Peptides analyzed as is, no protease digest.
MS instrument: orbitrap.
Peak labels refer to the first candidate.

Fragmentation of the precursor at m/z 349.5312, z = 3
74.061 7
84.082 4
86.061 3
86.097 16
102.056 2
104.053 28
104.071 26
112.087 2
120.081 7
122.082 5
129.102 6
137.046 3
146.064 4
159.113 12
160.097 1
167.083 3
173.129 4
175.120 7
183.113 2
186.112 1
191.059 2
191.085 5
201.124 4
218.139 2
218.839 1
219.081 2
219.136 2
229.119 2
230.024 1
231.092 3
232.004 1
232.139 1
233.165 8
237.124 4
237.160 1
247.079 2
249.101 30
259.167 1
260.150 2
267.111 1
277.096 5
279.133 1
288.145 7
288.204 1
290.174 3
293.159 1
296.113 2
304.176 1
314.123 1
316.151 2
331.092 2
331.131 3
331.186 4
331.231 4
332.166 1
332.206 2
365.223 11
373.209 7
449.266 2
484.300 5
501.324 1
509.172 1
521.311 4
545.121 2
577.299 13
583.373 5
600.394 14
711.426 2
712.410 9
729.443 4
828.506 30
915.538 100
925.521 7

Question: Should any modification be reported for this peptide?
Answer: No, nothing to report.

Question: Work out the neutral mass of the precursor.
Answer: Evaluating 3 × (m/z − 1.00728) gives 1045.572 Da.

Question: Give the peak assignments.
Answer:
86.097: imm. L/I
102.056: imm. E
104.053: imm. M
112.087: imm. R-NH3
175.120: y1
191.085: a2
201.124: internal VE-CO
219.081: b2
229.119: internal VE
288.204: y2
316.151: internal SVE
365.223: y6++
449.266: y8-H2O++
484.300: y4-NH3
501.324: y4
583.373: y5-NH3
600.394: y5
711.426: y6-H2O
712.410: y6-NH3
729.443: y6
828.506: y7
915.538: y8

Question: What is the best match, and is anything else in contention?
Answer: MSVEVGRLR
P(correct): 0.99

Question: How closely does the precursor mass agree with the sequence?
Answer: Using the theoretical m/z of 349.5307, one obtains an error of +1.5 ppm.

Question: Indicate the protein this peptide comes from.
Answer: Dynactin subunit 1 (DCTN1, Q14203), residues 760 to 768.

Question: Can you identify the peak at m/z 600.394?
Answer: What appears at m/z 600.394 is y5, namely the last 5 residues (VGRLR), charge 1+.

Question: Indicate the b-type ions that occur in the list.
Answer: b2.